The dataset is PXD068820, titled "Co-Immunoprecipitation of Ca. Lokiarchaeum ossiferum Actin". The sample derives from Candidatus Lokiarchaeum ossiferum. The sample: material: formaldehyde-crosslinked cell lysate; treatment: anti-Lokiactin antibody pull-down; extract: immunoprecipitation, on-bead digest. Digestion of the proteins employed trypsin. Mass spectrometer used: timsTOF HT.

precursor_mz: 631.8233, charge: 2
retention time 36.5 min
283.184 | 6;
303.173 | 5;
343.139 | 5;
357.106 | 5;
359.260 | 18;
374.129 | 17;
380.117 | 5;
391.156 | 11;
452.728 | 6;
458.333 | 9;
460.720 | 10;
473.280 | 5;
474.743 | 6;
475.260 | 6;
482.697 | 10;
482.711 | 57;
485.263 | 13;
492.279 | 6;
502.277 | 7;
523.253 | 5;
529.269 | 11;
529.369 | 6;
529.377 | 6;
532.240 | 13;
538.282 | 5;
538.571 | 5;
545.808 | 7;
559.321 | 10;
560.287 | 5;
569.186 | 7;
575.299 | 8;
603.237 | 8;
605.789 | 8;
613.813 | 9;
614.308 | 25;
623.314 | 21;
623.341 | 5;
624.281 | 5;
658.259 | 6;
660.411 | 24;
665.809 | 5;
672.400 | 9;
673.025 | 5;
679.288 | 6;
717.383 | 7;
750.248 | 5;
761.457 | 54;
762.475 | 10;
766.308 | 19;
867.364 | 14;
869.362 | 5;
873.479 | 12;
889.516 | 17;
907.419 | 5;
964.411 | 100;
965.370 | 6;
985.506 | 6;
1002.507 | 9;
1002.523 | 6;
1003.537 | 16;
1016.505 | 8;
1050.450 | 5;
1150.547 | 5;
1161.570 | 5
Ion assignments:
359.260: y3 +VLK
458.333: y4 +V
529.369: y5 +A
660.411: y6 +M
761.457: y7 +T
889.516: y8 +Q
502.277: y9^2+ +N
374.129: b4
603.237: b6 +QT
357.106: b4-NH3
623.314: precursor-NH3^2+
Best match: DGSNQTMAVVLK - firm
Monoisotopic mass: 1261.6336 Da; Matched intensity: 25%; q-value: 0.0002; Source protein: Aminopeptidase (NEF87_003171, A0ABY6HTP2); Organism: Candidatus Lokiarchaeum; Precursor neutral mass: 1261.632 Da